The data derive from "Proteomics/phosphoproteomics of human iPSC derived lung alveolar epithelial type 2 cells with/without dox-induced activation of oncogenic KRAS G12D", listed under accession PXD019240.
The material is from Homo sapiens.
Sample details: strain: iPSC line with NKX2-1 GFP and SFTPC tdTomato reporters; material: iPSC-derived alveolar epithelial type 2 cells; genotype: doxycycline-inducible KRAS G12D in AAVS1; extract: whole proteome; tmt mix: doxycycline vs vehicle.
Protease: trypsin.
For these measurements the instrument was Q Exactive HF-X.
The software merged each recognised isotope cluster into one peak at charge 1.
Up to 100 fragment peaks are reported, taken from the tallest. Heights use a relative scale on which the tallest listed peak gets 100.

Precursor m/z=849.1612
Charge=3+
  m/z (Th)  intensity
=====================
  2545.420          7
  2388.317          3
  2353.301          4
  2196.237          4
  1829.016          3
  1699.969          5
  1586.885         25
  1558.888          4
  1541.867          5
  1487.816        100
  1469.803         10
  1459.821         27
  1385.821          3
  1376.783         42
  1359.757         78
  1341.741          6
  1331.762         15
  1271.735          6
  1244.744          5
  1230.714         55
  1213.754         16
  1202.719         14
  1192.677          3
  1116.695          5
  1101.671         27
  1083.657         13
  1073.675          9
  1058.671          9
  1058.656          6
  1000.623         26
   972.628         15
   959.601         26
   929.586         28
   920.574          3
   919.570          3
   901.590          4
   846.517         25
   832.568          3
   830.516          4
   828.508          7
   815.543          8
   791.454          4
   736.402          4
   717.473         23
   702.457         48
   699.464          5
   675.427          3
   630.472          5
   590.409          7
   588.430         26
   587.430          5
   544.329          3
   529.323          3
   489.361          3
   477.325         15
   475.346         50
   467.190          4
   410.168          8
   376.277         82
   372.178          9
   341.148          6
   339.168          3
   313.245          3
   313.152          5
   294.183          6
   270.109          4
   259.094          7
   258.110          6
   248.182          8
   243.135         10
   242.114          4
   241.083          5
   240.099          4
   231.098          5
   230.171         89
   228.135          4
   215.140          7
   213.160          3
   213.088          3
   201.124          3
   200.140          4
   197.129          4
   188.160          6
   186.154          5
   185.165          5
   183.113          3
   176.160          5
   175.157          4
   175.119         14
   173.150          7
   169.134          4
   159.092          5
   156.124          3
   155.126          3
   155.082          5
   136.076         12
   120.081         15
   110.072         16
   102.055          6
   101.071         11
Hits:
1. [TMT6plex]-K[TMT6plex]DINATEEQVLEEIVK[TMT6plex] | 99%
PTMs: a TMT 6/10/11-plex tag on the N-terminus, a TMT 6/10/11-plex tag on K1 and a TMT 6/10/11-plex tag on K16 | Chemical formula: C104[13C]12H196N23[15N]3O36 | Precursor error: -0.1 ppm | Bond coverage: 15 of 15 | Protein: Acyl-CoA synthetase short-chain family member 3, mitochondrial (ACSS3, Q9H6R3) | Position in protein: 606-621 | Species: Homo sapiens | Neutral mass: 2544.462 Da
Peak annotations: 376.28 y1 +K[TMT6plex]; 475.35 y2 +V; 588.43 y3 +I; 717.47 y4 +E; 846.52 y5 +E; 959.60 y6 +L; 1058.67 y7 +V; 587.43 b1 +[TMT6plex]-K[TMT6plex]; 702.46 b2 +D; 815.54 b3 +I; 929.59 b4 +N; 1000.62 b5 +A; 1101.67 b6 +T; 1230.71 b7 +E; 1359.76 b8 +E; 1487.82 b9 +Q; 1586.89 b10 +V; 1699.97 b11 +L; 1829.02 b12 +E; 699.46 y4-18; 828.51 y5-18; 1083.66 b6-18; 1341.74 b8-18; 1469.80 b9-18; 901.59 a4; 972.63 a5; 1073.68 a6; 1202.72 a7; 1331.76 a8; 1459.82 a9; 1558.89 a10; 185.17 internal VL-28; 200.14 internal IN-28; 213.09 internal TE-18; 213.16 internal VL; 215.14 internal LE-28; 228.14 internal IN; 231.10 internal TE; 240.10 internal EQ-18; 241.08 internal EE-18; 243.14 internal LE; 258.11 internal EQ; 259.09 internal EE; 372.18 internal LEE; 101.07 immonium Q; 102.06 immonium E; 230.17 whole tag